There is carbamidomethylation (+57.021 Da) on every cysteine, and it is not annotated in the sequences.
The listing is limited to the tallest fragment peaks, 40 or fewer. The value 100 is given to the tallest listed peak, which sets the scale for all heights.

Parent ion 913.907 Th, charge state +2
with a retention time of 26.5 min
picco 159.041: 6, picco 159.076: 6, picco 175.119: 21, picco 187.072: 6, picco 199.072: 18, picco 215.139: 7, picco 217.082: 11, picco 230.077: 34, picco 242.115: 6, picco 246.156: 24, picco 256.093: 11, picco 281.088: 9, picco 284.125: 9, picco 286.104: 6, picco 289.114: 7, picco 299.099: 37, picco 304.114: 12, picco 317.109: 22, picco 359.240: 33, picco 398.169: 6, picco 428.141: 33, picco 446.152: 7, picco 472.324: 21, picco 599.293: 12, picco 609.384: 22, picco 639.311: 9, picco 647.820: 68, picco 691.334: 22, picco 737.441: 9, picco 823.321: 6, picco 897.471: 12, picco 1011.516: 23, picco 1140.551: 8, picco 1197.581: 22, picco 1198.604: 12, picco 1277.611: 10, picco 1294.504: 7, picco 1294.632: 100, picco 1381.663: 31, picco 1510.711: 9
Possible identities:
1. (carb)-DASESPGENCQHLLAR - 99%
Monoisotopic mass: 1825.8013 Da | Intensity explained: 93% | From protein: Tetratricopeptide repeat protein 38 (TTC38, Q5R3I4) | Neutral mass: 1825.799 Da
Ions assigned: 1294.632 y_11; 647.820 y_11++; 299.099 b_3-H2O; 230.077 b_2; 359.240 y_3; 428.141 b_4-H2O; 1381.663 y_12; 246.156 y_2; 1011.516 y_8; 1197.581 y_10; 317.109 b_3; 609.384 y_5; 691.334 y_12++; 175.119 y_1; 472.324 y_4; 199.072 int. SE-H2O; 897.471 y_7; 599.293 y_10++; 304.114 int. SES; 217.082 int. SE; 1277.611 y_11-NH3; 639.311 y_11-NH3++; 284.125 int. PGE; 737.441 y_6; 1510.711 y_13; 1140.551 y_9; 289.114 a_3; 446.152 b_4; 159.076 int. AS; 242.115 int. SPG; 187.072 int. GE; 159.041 b_1; 286.104 int. SES-H2O; 398.169 int. PGEN

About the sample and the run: Taxon: Homo sapiens. Sample conditions: clinical group: histologically normal; time: adult; material: monocytes; extract: basic reversed-phase peptide fractionation; method: basic reversed-phase fractionation, LTQ Orbitrap Elite; fraction: 15. Protease for the digest: trypsin. Ion dissociation was performed by HCD.